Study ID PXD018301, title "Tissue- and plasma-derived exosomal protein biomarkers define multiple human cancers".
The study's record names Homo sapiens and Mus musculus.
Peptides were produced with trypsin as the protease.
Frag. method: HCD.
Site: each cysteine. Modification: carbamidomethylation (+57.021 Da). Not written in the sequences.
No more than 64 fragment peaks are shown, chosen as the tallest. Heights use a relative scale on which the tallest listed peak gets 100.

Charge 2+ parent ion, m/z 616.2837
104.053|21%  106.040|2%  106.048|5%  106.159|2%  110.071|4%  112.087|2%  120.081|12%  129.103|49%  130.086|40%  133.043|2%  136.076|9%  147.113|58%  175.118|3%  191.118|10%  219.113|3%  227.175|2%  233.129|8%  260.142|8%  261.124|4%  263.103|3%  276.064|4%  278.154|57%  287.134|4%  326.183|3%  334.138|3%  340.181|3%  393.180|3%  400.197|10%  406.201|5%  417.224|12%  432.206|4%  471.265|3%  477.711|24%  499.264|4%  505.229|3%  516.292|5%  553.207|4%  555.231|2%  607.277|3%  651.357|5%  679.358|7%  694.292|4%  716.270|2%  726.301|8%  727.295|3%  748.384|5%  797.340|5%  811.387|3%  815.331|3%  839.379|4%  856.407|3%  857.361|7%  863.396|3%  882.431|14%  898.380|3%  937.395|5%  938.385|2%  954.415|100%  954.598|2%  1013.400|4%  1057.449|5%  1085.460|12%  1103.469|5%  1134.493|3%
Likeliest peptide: PYRVYCDMK [near certain, 99%]
Modified residues: only the fixed ones
Molecular formula: C54H82N14O15S2
Protein: Fibrinogen beta chain (Fgb, Q8K0E8)
Residues: 255-263
Observed mass: 1230.553 Da
Order not fixed by the main ion series: none
Annotated peaks:
| m/z | ion |
|---|---|
| 147.113 | y1+ |
| 278.154 | y2+ |
| 393.180 | y3+ |
| 553.207 | y4+ |
| 716.270 | y5+ |
| 815.331 | y6+ |
| 1134.493 | y8+ |
| 261.124 | b2+ |
| 417.224 | b3+ |
| 516.292 | b4+ |
| 679.358 | b5+ |
| 340.181 | b5++ |
| 839.379 | b6+ |
| 954.415 | b7+ |
| 477.711 | b7++ |
| 1085.460 | b8+ |
| 129.103 | y1-H2O+ |
| 130.086 | y1-NH3+ |
| 260.142 | y2-H2O+ |
| 797.340 | y6-H2O+ |
| 400.197 | b3-NH3+ |
| 499.264 | b4-NH3+ |
| 937.395 | b7-NH3+ |
| 233.129 | a2+ |
| 651.357 | a5+ |
| 811.387 | a6+ |
| 607.277 | prec-H2O++ |
| 276.064 | CD internal |
| 104.053 | imm M |
| 112.087 | imm R-NH3 |
| 133.043 | imm C(cam) |
| 136.076 | imm Y |